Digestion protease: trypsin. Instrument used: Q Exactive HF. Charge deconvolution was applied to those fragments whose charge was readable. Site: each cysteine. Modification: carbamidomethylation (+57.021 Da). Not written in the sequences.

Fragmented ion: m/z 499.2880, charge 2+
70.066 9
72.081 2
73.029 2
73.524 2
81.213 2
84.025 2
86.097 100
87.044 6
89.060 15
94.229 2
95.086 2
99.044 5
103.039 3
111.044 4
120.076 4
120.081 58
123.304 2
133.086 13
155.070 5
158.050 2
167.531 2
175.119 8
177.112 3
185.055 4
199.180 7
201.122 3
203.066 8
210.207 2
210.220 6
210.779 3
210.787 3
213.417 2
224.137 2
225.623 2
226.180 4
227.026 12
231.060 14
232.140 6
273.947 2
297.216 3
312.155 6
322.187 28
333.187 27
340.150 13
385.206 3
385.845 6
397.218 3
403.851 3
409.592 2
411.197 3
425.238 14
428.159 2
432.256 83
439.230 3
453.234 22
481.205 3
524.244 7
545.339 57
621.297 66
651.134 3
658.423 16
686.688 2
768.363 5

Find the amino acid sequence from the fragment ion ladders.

Precursor: m/z 499.2880; charge: 2+; neutral mass: 996.561 Da.

The y series is read from the C-terminus and starts from water plus a proton (19.018):
y1 175.119: +156.101 = R
y2 232.140: +57.021 = G
y3 333.187: +101.047 = T
y4 432.256: +99.069 = V
y5 545.339: +113.083 = L/I
y6 658.423: +113.084 = L/I
From the last y ion to the whole peptide (MH+): 339.15 = a gap (residues unknown)

b ions read from the N-terminal end; the starting point is a proton (1.007):
b ion 340.150: +339.143 = a gap (residues unknown)
b ion 453.234: +113.084 = L/I

The steps fix {339.143}LLVTGR, where a mass stands for residues that they leave open. Any L could be I.

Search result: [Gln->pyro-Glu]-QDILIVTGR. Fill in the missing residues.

The gap of 339.143 is [Gln->pyro-Glu]-QDI, calculated 339.143.
Total: 996.560 Da calculated, 996.561 Da from the precursor.

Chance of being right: 99%
Peak annotations:
72.08	Imm-V
86.10	Imm-L/I
175.12	y1
201.12	int. VT
232.14	y2
312.16	a3
333.19	y3
340.15	b3
425.24	a4
432.26	y4
453.23	b4
545.34	y5
658.42	y6